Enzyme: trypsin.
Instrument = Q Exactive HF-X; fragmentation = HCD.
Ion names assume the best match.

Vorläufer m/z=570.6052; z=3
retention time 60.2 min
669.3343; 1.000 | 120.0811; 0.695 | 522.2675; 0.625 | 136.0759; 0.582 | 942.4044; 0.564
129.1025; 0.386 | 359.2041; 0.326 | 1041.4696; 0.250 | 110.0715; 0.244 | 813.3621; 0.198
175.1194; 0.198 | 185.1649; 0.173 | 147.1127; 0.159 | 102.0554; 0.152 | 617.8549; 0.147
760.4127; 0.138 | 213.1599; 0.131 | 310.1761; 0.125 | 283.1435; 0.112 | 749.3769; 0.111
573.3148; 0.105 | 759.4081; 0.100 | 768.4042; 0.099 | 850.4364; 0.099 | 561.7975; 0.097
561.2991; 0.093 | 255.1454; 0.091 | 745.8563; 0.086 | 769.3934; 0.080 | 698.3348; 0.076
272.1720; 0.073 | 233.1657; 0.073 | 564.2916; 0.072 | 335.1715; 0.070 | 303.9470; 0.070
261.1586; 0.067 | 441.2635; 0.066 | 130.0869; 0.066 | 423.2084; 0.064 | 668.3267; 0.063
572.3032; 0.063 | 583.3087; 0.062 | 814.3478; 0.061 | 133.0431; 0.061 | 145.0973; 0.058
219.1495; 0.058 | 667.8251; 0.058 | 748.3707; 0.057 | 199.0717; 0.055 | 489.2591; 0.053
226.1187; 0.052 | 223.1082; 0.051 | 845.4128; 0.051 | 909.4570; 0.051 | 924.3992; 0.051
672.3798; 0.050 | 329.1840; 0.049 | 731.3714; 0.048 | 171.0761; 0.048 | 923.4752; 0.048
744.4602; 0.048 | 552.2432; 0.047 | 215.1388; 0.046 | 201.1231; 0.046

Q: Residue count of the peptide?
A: Its length is 14 residues.

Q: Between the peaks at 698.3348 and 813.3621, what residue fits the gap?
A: Spacing 115.0273 -> aspartate (D), residue mass 115.0269.

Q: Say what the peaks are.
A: 175.12 y1, 272.17 y2, 359.20 y3, 522.27 y4, 669.33 y5, 335.17 y5^2+, 768.40 y6, 583.31 b5, 698.33 b6, 813.36 b7, 942.40 b8, 1041.47 b9, 255.15 y2-NH3, 924.40 b8-H2O, 102.06 immonium E, 120.08 immonium F, 136.08 immonium Y

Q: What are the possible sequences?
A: KPEEVDDEVFYSPR
Est. probability: 99%